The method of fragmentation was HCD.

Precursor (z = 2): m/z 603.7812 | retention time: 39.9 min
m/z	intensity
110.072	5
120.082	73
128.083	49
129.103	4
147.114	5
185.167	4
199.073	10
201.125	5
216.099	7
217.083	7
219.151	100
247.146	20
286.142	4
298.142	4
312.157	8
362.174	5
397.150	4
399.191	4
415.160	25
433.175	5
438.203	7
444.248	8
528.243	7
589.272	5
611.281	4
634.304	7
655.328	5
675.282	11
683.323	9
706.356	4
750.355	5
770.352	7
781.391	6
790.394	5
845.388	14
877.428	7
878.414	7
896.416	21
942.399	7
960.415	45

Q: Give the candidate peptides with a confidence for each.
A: FVDGLM[Oxidation]IHSGD
Assignment confidence: 99%

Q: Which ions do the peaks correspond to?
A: 110.072 -> immonium H; 120.082 -> immonium F; 219.151 -> a2; 247.146 -> b2; 286.142 -> internal-DGL; 362.174 -> b3; 397.150 -> y4-H2O; 415.160 -> y4; 433.175 -> internal-DGLM[Oxidation]; 528.243 -> y5; 611.281 -> y6-CH4SO; 675.282 -> y6; 770.352 -> y7-H2O; 781.391 -> y8-CH4SO; 845.388 -> y8; 896.416 -> y9-CH4SO; 942.399 -> y9-H2O; 960.415 -> y9

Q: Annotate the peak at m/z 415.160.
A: The peak at m/z 415.160 is assigned to y4, which represents the last 4 residues (HSGD), charge 1+.

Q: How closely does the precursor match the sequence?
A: The calculated value is m/z 603.7766, and the resulting error is +7.6 ppm.